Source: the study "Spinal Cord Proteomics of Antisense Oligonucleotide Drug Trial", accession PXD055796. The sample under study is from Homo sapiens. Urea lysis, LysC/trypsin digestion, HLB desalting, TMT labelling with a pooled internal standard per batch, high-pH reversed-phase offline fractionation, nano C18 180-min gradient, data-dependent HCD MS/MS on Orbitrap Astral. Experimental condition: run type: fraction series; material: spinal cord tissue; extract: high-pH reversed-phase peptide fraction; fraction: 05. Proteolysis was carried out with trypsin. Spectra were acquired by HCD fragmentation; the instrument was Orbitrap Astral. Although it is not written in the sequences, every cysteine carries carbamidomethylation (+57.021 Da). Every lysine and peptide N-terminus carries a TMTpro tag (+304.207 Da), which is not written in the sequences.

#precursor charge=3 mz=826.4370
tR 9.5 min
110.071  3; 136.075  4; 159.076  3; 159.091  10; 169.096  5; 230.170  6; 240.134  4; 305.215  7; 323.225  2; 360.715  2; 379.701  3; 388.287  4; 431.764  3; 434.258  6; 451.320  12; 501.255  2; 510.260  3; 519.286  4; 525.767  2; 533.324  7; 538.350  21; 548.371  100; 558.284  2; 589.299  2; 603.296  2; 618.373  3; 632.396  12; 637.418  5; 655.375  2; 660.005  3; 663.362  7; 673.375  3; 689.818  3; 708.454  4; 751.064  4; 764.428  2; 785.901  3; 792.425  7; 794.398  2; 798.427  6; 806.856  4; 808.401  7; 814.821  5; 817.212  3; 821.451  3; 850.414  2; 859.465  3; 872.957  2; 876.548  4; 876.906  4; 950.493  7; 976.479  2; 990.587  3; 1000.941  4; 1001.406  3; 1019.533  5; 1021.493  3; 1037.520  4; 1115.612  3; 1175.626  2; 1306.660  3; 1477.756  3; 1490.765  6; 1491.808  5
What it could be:
1) VEVCGTSWTYNPAAVSK, very high, 99%
Molecular formula: C98[13C]14H175N23[15N]4O33S; Theoretical neutral mass: 2476.2917 Da; Error: -1.0 ppm; Share of listed intensity explained: 31%; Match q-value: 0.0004; From protein: E3 ubiquitin-protein ligase MIB1 (MIB1, Q86YT6); Protein positions: 383-399; Taxon: Homo sapiens; Precursor neutral mass: 2476.289 Da
Peaks accounted for: y1 (451.32); y2 (538.35); y3 (637.42); y4 (708.45); y6 (876.55); y7 (990.59); b2 (533.32); b3 (632.40); b4 (792.43); b6 (950.49); b7 (1037.52); a4 (764.43); int PAA (240.13); immonium Y (136.08); immonium W (159.09); cleaved tag (305.22)